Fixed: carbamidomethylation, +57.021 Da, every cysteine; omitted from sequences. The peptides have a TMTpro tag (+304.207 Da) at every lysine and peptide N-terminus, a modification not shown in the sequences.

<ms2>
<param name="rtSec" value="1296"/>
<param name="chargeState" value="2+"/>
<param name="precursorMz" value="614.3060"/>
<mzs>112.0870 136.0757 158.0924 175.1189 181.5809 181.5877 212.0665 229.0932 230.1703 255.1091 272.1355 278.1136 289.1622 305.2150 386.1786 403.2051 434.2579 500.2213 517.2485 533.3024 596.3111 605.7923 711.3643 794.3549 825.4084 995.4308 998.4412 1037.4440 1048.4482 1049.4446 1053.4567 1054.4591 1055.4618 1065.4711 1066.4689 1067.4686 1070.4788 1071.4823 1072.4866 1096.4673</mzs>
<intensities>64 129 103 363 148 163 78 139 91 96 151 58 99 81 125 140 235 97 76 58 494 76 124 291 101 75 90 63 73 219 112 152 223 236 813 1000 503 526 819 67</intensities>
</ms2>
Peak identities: y(1) +R = 175.12; y(2) +N = 289.16; y(3) +N = 403.21; y(4) +N = 517.25; y(6) +YN = 794.35; b(1) +E = 434.26; b(3) +YN = 711.36; b(4) +N = 825.41; y(1)-NH3 = 158.09; y(2)-NH3 = 272.14; y(3)-NH3 = 386.18; y(4)-NH3 = 500.22; parent-NH3^2 = 605.79; immonium R-NH3 = 112.09; immonium Y = 136.08; cleaved tag = 305.22
Plausible peptides:
- EYNNNNR (very strong)
PTMs: only the fixed ones
Matched intensity: 26%
Neutral mass: 1226.597 Da

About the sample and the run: Organism(s): Plasmodium falciparum 3D7. Saponin-lysed schizonts, urea extraction, LysC/trypsin digestion, TMTpro 18-plex labelling, SMOAC (TiO2 and Fe-NTA) phosphopeptide enrichment, high-pH reversed-phase fractionation; nanoLC on 50 cm EASY-Spray column, Orbitrap DDA with HCD MS2 and SPS MS3. Digestion enzyme: trypsin. Fragment spectra were generated by HCD and measured on Orbitrap Eclipse.